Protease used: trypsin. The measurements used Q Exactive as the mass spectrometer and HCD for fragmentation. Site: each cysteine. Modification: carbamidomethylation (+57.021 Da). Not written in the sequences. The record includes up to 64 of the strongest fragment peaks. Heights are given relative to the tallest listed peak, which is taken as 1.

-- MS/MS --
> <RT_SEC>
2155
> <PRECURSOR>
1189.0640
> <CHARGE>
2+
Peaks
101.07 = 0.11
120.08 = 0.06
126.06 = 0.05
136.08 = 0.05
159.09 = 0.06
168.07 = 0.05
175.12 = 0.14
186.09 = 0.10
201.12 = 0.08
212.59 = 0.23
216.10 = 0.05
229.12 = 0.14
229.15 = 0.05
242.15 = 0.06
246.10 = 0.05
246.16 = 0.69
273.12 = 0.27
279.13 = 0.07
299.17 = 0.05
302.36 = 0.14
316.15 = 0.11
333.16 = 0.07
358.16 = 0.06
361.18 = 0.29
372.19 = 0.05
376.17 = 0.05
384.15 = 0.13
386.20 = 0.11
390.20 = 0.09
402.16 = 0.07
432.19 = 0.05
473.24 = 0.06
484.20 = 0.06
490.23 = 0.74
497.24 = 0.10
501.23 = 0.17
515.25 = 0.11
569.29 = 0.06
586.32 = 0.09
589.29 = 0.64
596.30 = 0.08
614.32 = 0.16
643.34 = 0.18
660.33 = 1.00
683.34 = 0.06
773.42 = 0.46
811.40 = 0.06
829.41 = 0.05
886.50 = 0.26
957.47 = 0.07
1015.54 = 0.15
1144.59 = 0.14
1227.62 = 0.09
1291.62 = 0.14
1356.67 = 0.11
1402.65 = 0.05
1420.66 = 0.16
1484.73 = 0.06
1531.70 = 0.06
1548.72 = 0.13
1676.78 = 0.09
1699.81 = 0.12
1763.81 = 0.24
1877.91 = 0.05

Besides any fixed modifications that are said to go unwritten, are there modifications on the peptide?
Yes (oxidation on M11).

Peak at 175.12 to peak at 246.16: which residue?
Delta = 71.04; match: alanine (A) (residue mass 71.04).

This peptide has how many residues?
21 residues in total.

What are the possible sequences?
VESGQLSQQEM(ox)EELLAVEDAR
Confidence: 99%

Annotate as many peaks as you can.
ion	m/z
y1	175.12
y2	246.16
y3	361.18
y4	490.23
y5	589.29
y6	660.33
y7	773.42
y8	886.50
y9	1015.54
y10	1144.59
y11	1291.62
y12	1420.66
y13	1548.72
y14	1676.78
y15	1763.81
b2	229.12
b3	316.15
b5	501.23
b6	614.32
b8	829.41
b9	957.47
y11-CH4SO	1227.62
y12-CH4SO	1356.67
y12-H2O	1402.65
y13-CH4SO	1484.73
y13-NH3	1531.70
y15-CH4SO	1699.81
b5-NH3	484.20
b6-H2O	596.30
b7-H2O	683.34
b8-H2O	811.40
a2	201.12
a5	473.24
a6	586.32
int(GQ)	186.09
int(SQ)	216.10
int(QL)	242.15
int(SGQ)	273.12
int(GQL)	299.17
int(SGQL)	386.20
int(ESGQ)	402.16
imm(Q)	101.07

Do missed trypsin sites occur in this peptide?
There are none.

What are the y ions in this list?
y1, y2, y3, y4, y5, y6, y7, y8, y9, y10, y11, y12, y13, y14 and y15.

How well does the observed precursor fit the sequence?
The m/z calculates to 1189.0630, so the error is +0.8 ppm.